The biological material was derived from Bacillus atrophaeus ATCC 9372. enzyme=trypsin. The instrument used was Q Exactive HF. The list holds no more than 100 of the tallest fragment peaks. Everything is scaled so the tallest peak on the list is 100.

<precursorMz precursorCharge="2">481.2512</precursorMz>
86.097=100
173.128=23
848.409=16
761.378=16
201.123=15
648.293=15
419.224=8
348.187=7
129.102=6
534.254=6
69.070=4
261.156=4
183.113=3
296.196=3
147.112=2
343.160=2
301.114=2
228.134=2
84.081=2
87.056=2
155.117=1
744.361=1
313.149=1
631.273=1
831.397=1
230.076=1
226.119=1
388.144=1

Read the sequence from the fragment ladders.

With m/z 481.2512 and charge 2+, the precursor has a neutral mass of 960.488 Da.

y series read C-terminus first; origin at water plus a proton (19.018):
y1 147.112: +128.094 = K
y2 261.156: +114.044 = N
y3 348.187: +87.031 = S
y4 419.224: +71.037 = A
y5 534.254: +115.030 = D
y6 648.293: +114.039 = N
y7 761.378: +113.085 = L/I
y8 848.409: +87.031 = S
The last y ion falls 113.09 short of MH+, which corresponds to L/I

Calculated mass 960.488 Da; matched peptide ISLNDASNK. Telling L from I takes more than these masses.

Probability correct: 0.99
Fragment ions: 84.081 [imm(K-NH3)]; 86.097 [imm(L/I)]; 87.056 [imm(N)]; 129.102 [y1-H2O]; 147.112 [y1]; 173.128 [a2]; 183.113 [b2-H2O]; 201.123 [b2]; 228.134 [int(LN)]; 230.076 [int(ND)]; 261.156 [y2]; 296.196 [b3-H2O]; 301.114 [int(NDA)]; 343.160 [int(LND)]; 348.187 [y3]; 388.144 [int(NDAS)]; 419.224 [y4]; 534.254 [y5]; 631.273 [y6-NH3]; 648.293 [y6]; 761.378 [y7]; 848.409 [y8]